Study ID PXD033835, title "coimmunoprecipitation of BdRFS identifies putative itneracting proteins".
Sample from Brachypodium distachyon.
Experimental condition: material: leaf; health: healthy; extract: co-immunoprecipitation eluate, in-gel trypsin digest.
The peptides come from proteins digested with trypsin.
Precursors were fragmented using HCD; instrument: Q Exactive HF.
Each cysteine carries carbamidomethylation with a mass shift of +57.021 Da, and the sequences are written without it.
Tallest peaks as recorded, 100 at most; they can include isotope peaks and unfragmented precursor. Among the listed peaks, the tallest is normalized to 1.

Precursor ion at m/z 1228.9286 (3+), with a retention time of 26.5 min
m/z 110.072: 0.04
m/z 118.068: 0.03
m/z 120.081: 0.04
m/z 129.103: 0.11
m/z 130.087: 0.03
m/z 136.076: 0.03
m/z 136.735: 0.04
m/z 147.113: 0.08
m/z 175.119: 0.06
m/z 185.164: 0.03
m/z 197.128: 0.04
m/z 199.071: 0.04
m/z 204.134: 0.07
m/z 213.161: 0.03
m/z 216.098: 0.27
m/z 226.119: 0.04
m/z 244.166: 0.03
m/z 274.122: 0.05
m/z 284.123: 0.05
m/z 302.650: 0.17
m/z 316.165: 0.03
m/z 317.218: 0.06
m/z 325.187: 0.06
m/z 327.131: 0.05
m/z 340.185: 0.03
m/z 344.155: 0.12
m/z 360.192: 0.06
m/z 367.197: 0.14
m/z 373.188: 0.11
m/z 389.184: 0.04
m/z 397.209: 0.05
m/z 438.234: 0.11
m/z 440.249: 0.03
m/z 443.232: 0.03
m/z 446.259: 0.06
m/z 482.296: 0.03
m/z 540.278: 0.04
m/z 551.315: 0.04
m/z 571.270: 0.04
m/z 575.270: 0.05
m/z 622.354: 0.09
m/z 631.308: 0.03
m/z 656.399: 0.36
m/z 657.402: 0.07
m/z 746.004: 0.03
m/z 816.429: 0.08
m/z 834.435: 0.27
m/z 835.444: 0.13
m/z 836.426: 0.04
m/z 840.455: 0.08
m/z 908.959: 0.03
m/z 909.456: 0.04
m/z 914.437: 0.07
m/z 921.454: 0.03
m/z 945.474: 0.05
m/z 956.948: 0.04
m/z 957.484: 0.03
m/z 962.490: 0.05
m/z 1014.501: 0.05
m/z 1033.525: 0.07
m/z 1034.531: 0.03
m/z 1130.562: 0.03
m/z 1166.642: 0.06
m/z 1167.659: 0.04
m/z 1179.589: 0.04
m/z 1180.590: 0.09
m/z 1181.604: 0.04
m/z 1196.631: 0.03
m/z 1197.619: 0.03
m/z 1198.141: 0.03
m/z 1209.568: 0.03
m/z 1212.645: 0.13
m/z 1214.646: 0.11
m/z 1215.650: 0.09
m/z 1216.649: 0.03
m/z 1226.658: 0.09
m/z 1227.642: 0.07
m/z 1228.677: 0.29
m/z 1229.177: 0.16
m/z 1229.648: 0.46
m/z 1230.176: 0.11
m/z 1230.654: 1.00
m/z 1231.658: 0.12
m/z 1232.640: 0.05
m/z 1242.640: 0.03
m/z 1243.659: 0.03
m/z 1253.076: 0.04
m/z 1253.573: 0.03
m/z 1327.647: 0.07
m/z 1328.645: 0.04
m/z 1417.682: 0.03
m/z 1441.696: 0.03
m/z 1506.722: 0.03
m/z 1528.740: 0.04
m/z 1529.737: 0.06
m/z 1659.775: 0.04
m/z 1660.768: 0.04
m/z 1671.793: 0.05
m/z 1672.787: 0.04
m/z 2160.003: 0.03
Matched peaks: 147.113 (y1+ +K) | 204.134 (y2+ +G) | 367.197 (y3+ +Y) | 438.234 (y4+ +A) | 551.315 (y5+ +L) | 622.354 (y6+ +A) | 834.435 (y8+ +PD) | 962.490 (y9+ +Q) | 1033.525 (y10+ +A) | 1180.590 (y11+ +F) | 1327.647 (y12+ +F) | 1441.696 (y13+ +N) | 1528.740 (y14+ +S) | 1659.775 (y15+ +M) | 216.098 (b2+ +SQ) | 344.155 (b3+ +Q) | 540.278 (b5+ +PV) | 816.429 (b7+ +YL) | 1130.562 (b10+ +KGE) | 956.948 (b17++) | 1253.076 (b22++) | 129.103 (y1-H2O+) | 130.087 (y1-NH3+) | 360.192 (y7-H2O++) | 945.474 (y9-NH3+) | 199.071 (b2-NH3+) | 327.131 (b3-NH3+) | 1417.682 (b25-NH3++) | 316.165 (a3+) | 284.123 (PDA internal) | 325.187 (QPV internal) | 397.209 (PDAL internal) | 631.308 (PDALAY internal) | 110.072 (imm. H) | 120.081 (imm. F) | 136.076 (imm. Y) | 835.444 (y8+ M+1) | 1034.531 (y10+ M+1) | 1181.604 (y11+ M+1) | 1253.573 (b22++ M+1) | 1328.645 (y12+ M+1) | 1529.737 (y14+ M+1) | 1660.768 (y15+ M+1)
Peptide call: SQQPVYLKGETVSNHDELMSNFFAQPDALAYGK (prob. 0.99)
PTMs: none; Formula: C164H246N42O53S; Mass error: +2.0 ppm; Share of listed intensity explained: 37%; Protein match: Glucose-6-phosphate isomerase (LOC100821500, I1HMC6); Position in protein: 413-445; Observed mass: 3683.764 Da